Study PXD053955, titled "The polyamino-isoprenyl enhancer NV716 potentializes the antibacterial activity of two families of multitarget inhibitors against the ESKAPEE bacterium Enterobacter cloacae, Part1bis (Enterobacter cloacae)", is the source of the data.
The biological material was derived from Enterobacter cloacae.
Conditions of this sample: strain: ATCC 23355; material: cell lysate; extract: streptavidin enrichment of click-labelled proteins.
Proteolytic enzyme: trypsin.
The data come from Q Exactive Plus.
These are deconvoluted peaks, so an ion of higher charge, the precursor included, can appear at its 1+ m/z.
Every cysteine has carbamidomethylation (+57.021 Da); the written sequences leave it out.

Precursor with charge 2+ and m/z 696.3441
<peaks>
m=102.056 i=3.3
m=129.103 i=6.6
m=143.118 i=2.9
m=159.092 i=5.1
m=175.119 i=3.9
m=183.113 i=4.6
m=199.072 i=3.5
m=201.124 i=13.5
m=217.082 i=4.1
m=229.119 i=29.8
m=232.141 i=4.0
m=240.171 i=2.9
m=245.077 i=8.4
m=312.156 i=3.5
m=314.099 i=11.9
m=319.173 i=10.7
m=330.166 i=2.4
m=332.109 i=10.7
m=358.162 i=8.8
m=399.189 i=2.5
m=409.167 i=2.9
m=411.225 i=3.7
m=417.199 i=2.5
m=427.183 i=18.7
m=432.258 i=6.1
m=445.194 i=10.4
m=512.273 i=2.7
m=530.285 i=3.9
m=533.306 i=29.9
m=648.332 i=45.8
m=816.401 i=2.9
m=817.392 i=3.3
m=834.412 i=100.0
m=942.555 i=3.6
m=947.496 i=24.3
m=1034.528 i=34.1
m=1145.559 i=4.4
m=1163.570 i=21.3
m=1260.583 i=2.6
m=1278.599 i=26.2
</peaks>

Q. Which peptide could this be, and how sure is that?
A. {"IDESLWDTLSGR": "99%"}

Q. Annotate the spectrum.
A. 175.119 (y(1)) | 232.141 (y(2)) | 319.173 (y(3)) | 432.258 (y(4)) | 533.306 (y(5)) | 648.332 (y(6)) | 834.412 (y(7)) | 947.496 (y(8)) | 1034.528 (y(9)) | 1163.570 (y(10)) | 1278.599 (y(11)) | 229.119 (b(2)) | 358.162 (b(3)) | 445.194 (b(4)) | 816.401 (y(7)-18) | 817.392 (y(7)-17) | 1145.559 (y(10)-18) | 1260.583 (y(11)-18) | 427.183 (b(4)-18) | 201.124 (a(2)) | 330.166 (a(3)) | 417.199 (a(4)) | 199.072 (internal ES-18) | 217.082 (internal ES) | 245.077 (internal DE) | 314.099 (internal DES-18) | 332.109 (internal DES) | 102.056 (immonium E) | 159.092 (immonium W)

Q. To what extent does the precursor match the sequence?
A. The m/z should be 696.3437 in theory, so the error is +0.6 ppm.

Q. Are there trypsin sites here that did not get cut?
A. The peptide contains none.